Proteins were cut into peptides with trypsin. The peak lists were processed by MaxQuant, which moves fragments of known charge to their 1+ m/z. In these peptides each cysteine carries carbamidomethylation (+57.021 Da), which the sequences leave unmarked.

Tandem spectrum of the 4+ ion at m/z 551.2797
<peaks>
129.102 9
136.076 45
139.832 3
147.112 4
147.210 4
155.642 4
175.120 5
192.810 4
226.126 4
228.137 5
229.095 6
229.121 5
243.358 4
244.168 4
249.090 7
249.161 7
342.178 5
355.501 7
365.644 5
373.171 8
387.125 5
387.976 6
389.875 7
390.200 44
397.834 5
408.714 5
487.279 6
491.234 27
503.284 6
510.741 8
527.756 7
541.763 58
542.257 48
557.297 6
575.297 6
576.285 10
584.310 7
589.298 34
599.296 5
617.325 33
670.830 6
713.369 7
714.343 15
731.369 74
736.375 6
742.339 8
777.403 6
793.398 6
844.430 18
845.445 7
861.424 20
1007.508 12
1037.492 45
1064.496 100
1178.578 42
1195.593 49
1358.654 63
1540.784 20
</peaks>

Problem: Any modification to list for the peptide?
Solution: Yes, modified as follows: oxidation on M2.

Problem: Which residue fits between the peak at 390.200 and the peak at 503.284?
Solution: The difference is 113.084, which corresponds to leucine or isoleucine (L/I), residue mass 113.084.

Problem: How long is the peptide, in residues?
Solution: 18 amino acid residues.

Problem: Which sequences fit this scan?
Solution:
1. TM(ox)DIRPNHTIYINNLNEK [near certain]

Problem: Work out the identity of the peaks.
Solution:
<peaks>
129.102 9 [y1-18]
136.076 45 [imm Y]
139.832 3 [unassigned]
147.112 4 [y1]
147.210 4 [unassigned]
155.642 4 [unassigned]
175.120 5 [unassigned]
192.810 4 [unassigned]
226.126 4 [unassigned]
228.137 5 [unassigned]
229.095 6 [NN internal]
229.121 5 [DI internal]
243.358 4 [unassigned]
244.168 4 [unassigned]
249.090 7 [b2]
249.161 7 [unassigned]
342.178 5 [INN internal]
355.501 7 [unassigned]
365.644 5 [unassigned]
373.171 8 [y3-17]
387.125 5 [unassigned]
387.976 6 [unassigned]
389.875 7 [unassigned]
390.200 44 [y3]
397.834 5 [unassigned]
408.714 5 [unassigned]
487.279 6 [unassigned]
491.234 27 [b8^2]
503.284 6 [y4]
510.741 8 [unassigned]
527.756 7 [unassigned]
541.763 58 [b9^2]
542.257 48 [unassigned]
557.297 6 [unassigned]
575.297 6 [unassigned]
576.285 10 [unassigned]
584.310 7 [unassigned]
589.298 34 [b10-18^2]
599.296 5 [unassigned]
617.325 33 [y5]
670.830 6 [b11-18^2]
713.369 7 [y6-18]
714.343 15 [y6-17]
731.369 74 [y6]
736.375 6 [b12^2]
742.339 8 [unassigned]
777.403 6 [unassigned]
793.398 6 [b13^2]
844.430 18 [unassigned]
845.445 7 [unassigned]
861.424 20 [unassigned]
1007.508 12 [y8]
1037.492 45 [unassigned]
1064.496 100 [b9-18]
1178.578 42 [b10-17]
1195.593 49 [b10]
1358.654 63 [b11]
1540.784 20 [unassigned]
</peaks>

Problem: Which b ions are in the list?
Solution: b2, b8, b9, b10, b11, b12 and b13.

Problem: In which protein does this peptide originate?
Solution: SFRICE_000892 (LOC118272501, A0A2H1V9Y9, Spodoptera frugiperda), residues 2 to 19; the same sequence is also encoded elsewhere (other genes: 1).